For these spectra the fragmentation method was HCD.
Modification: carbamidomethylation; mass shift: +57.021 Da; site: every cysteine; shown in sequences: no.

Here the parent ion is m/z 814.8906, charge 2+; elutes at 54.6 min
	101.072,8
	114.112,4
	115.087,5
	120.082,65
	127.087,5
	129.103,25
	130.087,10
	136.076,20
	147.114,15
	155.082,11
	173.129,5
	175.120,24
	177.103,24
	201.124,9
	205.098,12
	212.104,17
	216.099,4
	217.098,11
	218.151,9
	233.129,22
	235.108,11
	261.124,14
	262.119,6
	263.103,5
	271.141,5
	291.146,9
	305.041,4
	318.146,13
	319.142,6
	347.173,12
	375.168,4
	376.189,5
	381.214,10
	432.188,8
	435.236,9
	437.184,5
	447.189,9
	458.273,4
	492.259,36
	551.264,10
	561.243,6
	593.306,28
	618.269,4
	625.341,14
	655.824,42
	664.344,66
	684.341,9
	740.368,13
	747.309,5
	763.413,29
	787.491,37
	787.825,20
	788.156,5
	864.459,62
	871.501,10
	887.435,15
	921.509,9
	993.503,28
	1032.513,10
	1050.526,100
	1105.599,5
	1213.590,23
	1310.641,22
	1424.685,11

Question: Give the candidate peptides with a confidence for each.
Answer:
  GFGGPYGETVATGPYR, firm

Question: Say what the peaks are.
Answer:
175.120 y1
435.236 y3
492.259 y4
593.306 y5
664.344 y6
763.413 y7
864.459 y8
993.503 y9
1050.526 y10
1213.590 y11
1310.641 y12
655.824 y12 2+
684.341 y13 2+
1424.685 y14
205.098 b2
262.119 b3
319.142 b4
1032.513 y10-H2O
561.243 b6-H2O
618.269 b7-H2O
747.309 b8-H2O
177.103 a2
291.146 a4
127.087 internal GP-CO
155.082 internal GP
173.129 internal TV-CO
201.124 internal TV
212.104 internal GGP
233.129 internal PY-CO
261.124 internal PY
318.146 internal GPY
375.168 internal GGPY
447.189 internal PYGE
120.082 imm. F
136.076 imm. Y

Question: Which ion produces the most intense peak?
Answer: Peak at m/z 1050.526, assigned y10: the last 10 residues (GETVATGPYR), charge 1+.

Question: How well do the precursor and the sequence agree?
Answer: The error is +2.2 ppm relative to the theoretical m/z of 814.8888.

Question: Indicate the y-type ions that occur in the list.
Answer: y1, y3, y4, y5, y6, y7, y8, y9, y10, y11, y12, y13 and y14.

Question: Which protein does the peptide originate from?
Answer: Constitutive coactivator of PPAR-gamma-like protein 1 (FAM120A, Q9NZB2), residues 893 to 908.